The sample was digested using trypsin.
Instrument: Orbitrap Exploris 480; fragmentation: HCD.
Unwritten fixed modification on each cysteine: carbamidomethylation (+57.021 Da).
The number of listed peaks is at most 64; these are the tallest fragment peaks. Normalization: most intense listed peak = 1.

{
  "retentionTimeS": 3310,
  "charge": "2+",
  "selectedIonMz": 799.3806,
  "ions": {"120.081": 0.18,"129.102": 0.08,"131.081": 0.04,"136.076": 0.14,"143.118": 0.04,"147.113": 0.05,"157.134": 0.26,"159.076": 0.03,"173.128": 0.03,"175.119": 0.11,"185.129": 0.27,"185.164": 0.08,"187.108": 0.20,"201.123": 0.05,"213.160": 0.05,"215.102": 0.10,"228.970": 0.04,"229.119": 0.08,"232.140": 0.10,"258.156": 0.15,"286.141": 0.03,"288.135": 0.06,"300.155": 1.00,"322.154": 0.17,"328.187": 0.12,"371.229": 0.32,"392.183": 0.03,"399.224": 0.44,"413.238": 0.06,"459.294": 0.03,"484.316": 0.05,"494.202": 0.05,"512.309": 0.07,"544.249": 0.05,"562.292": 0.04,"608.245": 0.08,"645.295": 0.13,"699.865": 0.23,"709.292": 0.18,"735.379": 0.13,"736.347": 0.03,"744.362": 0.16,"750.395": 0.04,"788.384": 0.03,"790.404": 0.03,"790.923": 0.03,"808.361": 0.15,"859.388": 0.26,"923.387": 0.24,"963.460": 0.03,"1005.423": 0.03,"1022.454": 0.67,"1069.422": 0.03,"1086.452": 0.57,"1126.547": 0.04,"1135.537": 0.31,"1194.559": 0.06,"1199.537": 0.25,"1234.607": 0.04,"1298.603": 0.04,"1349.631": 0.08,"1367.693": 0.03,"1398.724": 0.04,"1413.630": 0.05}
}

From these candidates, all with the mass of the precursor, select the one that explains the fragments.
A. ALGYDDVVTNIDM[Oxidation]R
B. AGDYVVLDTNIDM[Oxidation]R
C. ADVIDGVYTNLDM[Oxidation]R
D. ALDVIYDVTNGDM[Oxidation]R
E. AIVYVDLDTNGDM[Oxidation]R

D fits best. Matched b and y ions stand at 4 for A, 2 for B, 5 for C, 16 for D and 7 for E.

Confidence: firm, 99%
Ions assigned: 136.08 = imm. Y; 157.13 = a2; 173.13 = int VT-CO; 175.12 = y1; 185.13 = b2; 185.16 = int VI-CO; 187.11 = int DV-CO; 201.12 = int VT; 213.16 = int VI; 215.10 = int DV; 229.12 = int LD; 258.16 = y2-CH4SO; 300.16 = b3; 322.15 = y2; 328.19 = int LDV; 371.23 = a4; 392.18 = int IYD; 399.22 = b4; 484.32 = a5; 494.20 = y4; 512.31 = b5; 544.25 = y5-CH4SO; 608.25 = y5; 645.30 = y6-CH4SO; 709.29 = y6; 744.36 = y7-CH4SO; 790.40 = b7; 808.36 = y7; 859.39 = y8-CH4SO; 923.39 = y8; 1022.45 = y9-CH4SO; 1069.42 = y9-NH3; 1086.45 = y9; 1135.54 = y10-CH4SO; 1199.54 = y10; 1234.61 = y11-CH4SO; 1298.60 = y11; 1349.63 = y12-CH4SO; 1413.63 = y12